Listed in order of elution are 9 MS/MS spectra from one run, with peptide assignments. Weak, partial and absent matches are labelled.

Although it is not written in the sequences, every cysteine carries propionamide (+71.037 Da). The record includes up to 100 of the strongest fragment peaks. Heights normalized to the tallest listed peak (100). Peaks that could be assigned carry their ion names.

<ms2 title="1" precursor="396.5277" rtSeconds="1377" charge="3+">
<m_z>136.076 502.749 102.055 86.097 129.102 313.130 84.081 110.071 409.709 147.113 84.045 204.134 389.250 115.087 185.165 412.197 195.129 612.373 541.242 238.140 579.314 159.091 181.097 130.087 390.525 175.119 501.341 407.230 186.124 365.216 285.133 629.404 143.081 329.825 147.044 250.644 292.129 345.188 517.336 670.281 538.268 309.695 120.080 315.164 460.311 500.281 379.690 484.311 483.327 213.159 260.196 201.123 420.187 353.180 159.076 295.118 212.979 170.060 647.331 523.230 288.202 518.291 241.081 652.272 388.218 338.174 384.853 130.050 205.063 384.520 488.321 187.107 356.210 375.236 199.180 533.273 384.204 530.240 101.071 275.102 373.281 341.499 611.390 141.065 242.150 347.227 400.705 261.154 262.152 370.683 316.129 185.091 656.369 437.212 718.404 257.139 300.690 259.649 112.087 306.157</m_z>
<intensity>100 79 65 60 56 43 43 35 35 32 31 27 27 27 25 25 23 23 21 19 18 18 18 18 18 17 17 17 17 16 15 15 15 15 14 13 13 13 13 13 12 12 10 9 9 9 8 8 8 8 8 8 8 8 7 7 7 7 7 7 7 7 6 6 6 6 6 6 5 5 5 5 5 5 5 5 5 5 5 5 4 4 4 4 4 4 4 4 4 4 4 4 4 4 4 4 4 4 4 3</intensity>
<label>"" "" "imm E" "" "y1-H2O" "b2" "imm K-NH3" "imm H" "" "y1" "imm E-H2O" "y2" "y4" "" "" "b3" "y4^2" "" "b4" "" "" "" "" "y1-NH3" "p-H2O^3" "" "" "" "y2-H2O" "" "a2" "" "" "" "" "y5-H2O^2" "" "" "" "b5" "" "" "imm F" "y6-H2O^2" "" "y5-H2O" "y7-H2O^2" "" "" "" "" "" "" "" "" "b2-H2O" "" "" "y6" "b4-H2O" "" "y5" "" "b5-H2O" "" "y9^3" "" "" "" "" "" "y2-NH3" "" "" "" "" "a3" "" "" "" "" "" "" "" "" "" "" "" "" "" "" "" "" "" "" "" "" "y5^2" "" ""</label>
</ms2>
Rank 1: [+27.9949]-FHVEEEGKGK [good, 85%]
Mass error: -0.5 ppm
Order taken from the database: G7-K8

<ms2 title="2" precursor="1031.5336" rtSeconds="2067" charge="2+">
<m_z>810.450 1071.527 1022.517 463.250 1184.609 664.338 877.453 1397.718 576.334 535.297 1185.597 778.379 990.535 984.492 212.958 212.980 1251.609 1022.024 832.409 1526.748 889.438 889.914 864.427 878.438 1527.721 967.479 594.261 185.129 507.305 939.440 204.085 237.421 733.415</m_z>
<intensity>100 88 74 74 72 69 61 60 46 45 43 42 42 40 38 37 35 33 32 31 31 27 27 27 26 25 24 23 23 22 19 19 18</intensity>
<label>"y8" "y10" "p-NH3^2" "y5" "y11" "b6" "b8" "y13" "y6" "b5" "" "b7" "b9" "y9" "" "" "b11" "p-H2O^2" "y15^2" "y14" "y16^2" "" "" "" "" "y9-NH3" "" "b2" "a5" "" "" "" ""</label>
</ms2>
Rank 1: ALVNHENVISCPHLGASTK via the M+1 peak [firm, 99%]
Protein's organism: Bos taurus
Order taken from the database: A1-L2, P12-H13, G15-K19

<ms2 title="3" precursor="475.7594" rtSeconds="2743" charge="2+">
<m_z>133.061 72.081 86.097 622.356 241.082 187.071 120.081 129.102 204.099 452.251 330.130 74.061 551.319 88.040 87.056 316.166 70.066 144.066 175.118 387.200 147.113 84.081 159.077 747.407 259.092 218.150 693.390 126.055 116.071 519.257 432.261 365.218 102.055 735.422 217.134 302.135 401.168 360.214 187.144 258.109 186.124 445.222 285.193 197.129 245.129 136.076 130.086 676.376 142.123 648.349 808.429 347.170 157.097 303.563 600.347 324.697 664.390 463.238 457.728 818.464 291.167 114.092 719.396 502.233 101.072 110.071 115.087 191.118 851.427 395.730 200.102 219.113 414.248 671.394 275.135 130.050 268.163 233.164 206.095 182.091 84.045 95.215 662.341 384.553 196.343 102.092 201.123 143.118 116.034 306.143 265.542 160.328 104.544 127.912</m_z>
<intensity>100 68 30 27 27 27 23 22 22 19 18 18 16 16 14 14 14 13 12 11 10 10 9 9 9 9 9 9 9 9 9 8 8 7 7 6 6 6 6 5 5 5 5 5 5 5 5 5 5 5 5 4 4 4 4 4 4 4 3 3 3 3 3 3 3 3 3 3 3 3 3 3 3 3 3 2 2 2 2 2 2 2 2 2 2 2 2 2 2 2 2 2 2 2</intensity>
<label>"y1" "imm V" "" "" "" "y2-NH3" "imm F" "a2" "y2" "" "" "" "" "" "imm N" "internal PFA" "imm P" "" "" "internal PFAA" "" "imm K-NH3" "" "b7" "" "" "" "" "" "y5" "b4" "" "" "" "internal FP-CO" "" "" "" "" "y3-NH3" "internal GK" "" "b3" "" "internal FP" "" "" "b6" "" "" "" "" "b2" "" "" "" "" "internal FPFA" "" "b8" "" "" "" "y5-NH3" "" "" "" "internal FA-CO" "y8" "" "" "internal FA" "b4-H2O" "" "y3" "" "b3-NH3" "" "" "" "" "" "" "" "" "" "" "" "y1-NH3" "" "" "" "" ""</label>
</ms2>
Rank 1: VGKFPFAAN [firm, 99%]
Mass error: +2.2 ppm
Protein's organism: Bos taurus
Specificity: one end was not made by the enzyme
Order taken from the database: P5-F6

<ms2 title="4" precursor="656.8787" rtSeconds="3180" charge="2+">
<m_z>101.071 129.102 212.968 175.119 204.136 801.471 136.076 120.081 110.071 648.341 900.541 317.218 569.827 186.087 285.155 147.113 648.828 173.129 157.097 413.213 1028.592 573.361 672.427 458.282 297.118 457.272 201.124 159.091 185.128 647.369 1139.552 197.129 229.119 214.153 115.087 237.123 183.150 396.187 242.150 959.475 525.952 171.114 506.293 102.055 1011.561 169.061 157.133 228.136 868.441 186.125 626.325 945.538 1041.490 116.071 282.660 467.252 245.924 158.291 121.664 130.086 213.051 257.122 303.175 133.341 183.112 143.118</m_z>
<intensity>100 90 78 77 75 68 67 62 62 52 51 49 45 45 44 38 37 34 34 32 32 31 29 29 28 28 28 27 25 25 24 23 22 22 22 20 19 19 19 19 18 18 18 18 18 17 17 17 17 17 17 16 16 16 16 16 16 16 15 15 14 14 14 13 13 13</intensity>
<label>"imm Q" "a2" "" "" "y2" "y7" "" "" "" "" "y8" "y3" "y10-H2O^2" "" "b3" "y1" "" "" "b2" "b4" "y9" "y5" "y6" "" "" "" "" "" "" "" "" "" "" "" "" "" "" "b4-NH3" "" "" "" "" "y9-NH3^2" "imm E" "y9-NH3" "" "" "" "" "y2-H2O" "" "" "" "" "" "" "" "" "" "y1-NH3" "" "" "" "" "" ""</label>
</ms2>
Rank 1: VGQQVEVE[+14.0157]LLGK [good, 85%]
Mass error: +2.3 ppm
Protein's organism: Bos taurus
Order taken from the database: V1-G2, E8-L9

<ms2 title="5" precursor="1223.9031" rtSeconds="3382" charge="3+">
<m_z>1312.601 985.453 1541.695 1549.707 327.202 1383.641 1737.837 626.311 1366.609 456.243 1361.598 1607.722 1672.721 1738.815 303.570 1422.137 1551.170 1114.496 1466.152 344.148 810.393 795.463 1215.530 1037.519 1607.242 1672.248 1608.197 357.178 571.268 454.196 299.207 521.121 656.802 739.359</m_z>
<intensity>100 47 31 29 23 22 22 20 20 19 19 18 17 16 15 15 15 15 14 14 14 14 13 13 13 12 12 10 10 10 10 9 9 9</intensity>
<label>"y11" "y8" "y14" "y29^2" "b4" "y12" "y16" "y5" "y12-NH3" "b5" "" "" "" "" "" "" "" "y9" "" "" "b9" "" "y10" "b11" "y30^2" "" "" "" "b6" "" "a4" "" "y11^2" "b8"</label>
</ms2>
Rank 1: GGIVEDPAAQVEGQDHAQEPVSAAPTEPFDNTTYK via the M+1 peak [tentative, 40%]; GGIVEDPAAQVEGQ[+0.9840]DHAQEPVSAAPTEPFDNTTYK [speculative, 20%]; GGIVEDPAAQVEGQDHAQ[+0.9840]EPVSAAPTEPFDNTTYK [speculative, 20%]
Protein's organism: Bos taurus

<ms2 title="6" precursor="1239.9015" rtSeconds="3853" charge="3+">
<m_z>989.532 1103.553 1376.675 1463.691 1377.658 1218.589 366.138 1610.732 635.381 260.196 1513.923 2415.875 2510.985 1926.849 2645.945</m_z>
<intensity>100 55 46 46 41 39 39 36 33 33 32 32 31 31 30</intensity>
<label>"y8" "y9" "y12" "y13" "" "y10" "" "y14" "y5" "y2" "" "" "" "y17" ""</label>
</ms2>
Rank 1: YGSLNSLESTSSSGIGSYSTQM[+15.9949]SGTDNPEQFEVLK via the M+1 peak [good, 85%]
Protein's organism: Bos taurus
Order taken from the database: Y1-Y18, S19-Q21, G24-T25, P28-Q30, F31-V33, L34-K35

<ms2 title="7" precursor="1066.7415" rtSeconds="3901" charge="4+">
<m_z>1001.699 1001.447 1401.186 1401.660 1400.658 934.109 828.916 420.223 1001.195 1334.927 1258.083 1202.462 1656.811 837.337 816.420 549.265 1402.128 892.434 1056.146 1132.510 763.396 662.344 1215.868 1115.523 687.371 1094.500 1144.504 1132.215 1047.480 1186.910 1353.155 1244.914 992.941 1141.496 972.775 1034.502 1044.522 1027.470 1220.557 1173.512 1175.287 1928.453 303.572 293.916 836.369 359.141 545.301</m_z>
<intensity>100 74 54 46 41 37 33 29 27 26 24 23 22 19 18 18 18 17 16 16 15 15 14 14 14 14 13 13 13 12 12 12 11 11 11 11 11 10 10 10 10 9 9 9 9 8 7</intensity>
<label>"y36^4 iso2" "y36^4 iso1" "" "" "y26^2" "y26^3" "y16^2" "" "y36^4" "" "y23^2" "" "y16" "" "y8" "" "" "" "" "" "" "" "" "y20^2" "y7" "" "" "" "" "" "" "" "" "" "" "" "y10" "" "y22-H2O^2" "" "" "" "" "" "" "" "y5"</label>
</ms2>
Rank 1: FLPCSSYLDSYDPSTGEVYCHVPNSGKEEVEAAVEAAR via the M+2 peak [tentative, 60%]

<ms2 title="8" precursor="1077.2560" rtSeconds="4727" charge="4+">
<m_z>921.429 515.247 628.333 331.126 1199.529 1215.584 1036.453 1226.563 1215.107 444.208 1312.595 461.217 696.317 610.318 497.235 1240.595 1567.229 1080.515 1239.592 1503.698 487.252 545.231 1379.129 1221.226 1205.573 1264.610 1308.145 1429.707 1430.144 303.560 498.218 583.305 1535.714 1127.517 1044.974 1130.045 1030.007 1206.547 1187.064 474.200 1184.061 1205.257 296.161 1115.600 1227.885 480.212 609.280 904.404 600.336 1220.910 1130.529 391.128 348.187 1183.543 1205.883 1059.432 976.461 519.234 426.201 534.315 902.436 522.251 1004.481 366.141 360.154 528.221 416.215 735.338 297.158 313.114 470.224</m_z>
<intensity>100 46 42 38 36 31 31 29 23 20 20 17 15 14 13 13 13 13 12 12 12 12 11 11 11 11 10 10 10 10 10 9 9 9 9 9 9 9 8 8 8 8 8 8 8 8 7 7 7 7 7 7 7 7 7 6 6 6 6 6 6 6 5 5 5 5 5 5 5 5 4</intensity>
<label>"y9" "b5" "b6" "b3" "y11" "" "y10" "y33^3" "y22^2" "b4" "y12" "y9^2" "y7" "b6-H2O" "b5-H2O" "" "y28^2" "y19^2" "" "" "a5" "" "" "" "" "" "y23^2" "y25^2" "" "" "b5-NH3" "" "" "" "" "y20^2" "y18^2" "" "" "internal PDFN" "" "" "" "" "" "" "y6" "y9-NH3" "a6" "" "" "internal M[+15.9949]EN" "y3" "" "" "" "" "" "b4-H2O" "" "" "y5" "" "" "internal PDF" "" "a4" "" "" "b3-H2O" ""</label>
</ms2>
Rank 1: SDQIALPDFNAGAM[+15.9949]ENWGLVTYRENALLYDPQSSSSSNK via the M+1 peak [good, 85%]; SDQIALPDFN[+0.9840]AGAM[+15.9949]ENWGLVTYRENALLYDPQSSSSSNK [speculative, 10%]
Protein's organism: Bos taurus
Order taken from the database: S1-Q3, P7-A11, G12-M14, E15-N16, G18-L19, Y22-L27, P31-Q32, S37-K39

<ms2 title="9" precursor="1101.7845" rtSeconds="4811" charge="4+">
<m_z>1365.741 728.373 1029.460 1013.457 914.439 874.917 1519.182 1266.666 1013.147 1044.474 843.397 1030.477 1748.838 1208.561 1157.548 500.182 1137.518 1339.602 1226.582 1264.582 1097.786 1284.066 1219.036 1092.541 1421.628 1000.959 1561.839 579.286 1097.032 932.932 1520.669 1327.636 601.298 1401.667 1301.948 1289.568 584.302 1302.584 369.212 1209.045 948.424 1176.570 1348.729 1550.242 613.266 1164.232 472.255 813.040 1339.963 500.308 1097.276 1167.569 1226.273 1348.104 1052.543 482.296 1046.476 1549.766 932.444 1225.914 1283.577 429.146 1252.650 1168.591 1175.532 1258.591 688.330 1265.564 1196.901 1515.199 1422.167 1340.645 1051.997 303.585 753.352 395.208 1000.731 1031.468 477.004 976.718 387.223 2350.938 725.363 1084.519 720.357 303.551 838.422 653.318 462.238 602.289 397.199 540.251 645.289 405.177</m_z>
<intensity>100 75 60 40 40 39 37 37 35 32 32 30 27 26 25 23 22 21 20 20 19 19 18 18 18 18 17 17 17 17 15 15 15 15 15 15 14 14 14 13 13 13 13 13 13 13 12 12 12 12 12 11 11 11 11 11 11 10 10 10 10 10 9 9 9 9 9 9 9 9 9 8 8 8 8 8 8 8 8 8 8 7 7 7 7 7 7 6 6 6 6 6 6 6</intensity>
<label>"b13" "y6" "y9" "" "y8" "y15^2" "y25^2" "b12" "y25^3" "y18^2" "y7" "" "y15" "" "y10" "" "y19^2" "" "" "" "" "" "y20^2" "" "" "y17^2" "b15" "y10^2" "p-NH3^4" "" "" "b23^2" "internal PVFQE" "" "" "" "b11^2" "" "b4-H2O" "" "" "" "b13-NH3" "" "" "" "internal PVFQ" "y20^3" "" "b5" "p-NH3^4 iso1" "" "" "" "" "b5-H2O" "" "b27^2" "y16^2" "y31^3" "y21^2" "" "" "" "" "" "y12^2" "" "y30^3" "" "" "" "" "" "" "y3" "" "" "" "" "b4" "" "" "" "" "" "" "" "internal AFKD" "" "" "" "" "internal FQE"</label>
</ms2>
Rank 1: LSSVLLNSHTDVVPVFQEYWSHDPFEAFKDADGYIYGR via the M+2 peak [good, 95%]; LSSVLLNSHTDVVPVFQ[+0.9840]EYWSHDPFEAFKDADGYIYGR via the M+1 peak [speculative, 5%]
Protein's organism: Bos taurus
Order taken from the database: L1-V4, L6-N7, H9-D11, P14-V15, F16-Q17, P24-E26, G33-I35, Y36-R38

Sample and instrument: Organism(s): Bos taurus. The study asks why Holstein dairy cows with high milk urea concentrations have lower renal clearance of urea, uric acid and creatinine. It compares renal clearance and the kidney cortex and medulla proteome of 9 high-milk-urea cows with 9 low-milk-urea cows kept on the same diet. Protease: trypsin. For these measurements the instrument was Q Exactive HF.